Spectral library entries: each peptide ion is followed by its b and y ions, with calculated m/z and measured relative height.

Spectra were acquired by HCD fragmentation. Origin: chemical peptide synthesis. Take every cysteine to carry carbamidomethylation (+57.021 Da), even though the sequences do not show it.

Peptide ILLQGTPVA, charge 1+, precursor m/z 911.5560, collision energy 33
189.123	5	y2
227.175	89	b2
286.176	100	y3
340.259	24	b3
387.224	18	y4
444.245	2	y5
525.340	7	b5
572.304	5	y6
626.387	12	b6
685.388	5	y7
723.440	1	b7
822.508	2	b8

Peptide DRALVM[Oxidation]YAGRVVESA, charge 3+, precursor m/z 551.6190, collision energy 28
177.087	42	y2
278.166	2	b5++
306.130	3	y3
343.172	1	b3
351.684	25	b6++
433.215	4	b7++
456.257	12	b4
468.734	3	b8++
555.325	39	b5
575.295	6	b10++
624.830	11	b11++
660.367	11	y6
674.364	38	b12++
702.360	25	b6
717.389	36	y7
738.885	100	b13++
769.411	2	y14++
782.401	31	b14++
788.426	15	y8
865.424	11	b7
951.489	15	y9

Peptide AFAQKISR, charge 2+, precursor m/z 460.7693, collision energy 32
175.119	24	y1
219.113	42	b2
262.151	15	y2
290.150	6	b3
316.198	3	y5++
351.716	24	y6++
375.235	33	y3
425.251	28	y7++
503.330	52	y4
546.303	3	b5
631.389	44	y5
702.426	100	y6
849.494	7	y7

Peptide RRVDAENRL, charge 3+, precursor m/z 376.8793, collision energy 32
132.102	2	y1
157.108	11	b2++
206.643	2	b3++
264.156	100	b4++
288.203	3	y2
299.675	5	b5++
313.210	2	b2
364.196	22	b6++
402.246	26	y3
412.278	2	b3
421.217	14	b7++
486.765	3	y8++
527.305	2	b4
531.289	15	y4
602.326	29	y5
717.353	5	y6
816.421	3	y7
841.427	1	b7

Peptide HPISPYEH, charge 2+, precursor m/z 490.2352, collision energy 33
156.077	100	y1
235.119	44	b2
285.119	17	y2
348.203	5	b3
412.701	3	b7++
421.706	20	y7++
435.235	9	b4
448.183	7	y3
545.235	45	y4
632.267	50	y5
695.351	5	b6
745.352	14	y6
824.394	12	b7
842.404	34	y7

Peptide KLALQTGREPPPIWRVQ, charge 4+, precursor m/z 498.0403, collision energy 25
246.145	1	y2
277.687	1	b5++
294.666	3	y4++
333.198	1	b9+++
365.549	8	b10+++
397.900	16	b11+++
399.735	1	y6++
402.246	4	y3
430.251	3	b12+++
499.293	33	b9++
547.819	100	b10++
582.005	2	b15+++
588.325	63	y4
596.346	20	b11++
615.028	3	b16+++
644.872	5	b12++
701.409	20	y5
718.394	2	y12++
798.462	12	y6

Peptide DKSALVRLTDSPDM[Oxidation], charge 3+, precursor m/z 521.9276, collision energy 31
166.053	100	y1
244.129	31	b2
281.080	33	y2
331.161	12	b3
378.133	39	y3
385.730	5	b7++
402.198	8	b4
442.272	1	b8++
465.165	4	y4
492.795	7	b9++
515.282	8	b5
550.309	30	b10++
593.825	69	b11++
614.351	5	b6
642.351	14	b12++
699.865	71	b13++
724.874	2	y13++
770.452	3	b7
883.536	2	b8
984.584	2	b9
1099.611	5	b10
1186.643	5	b11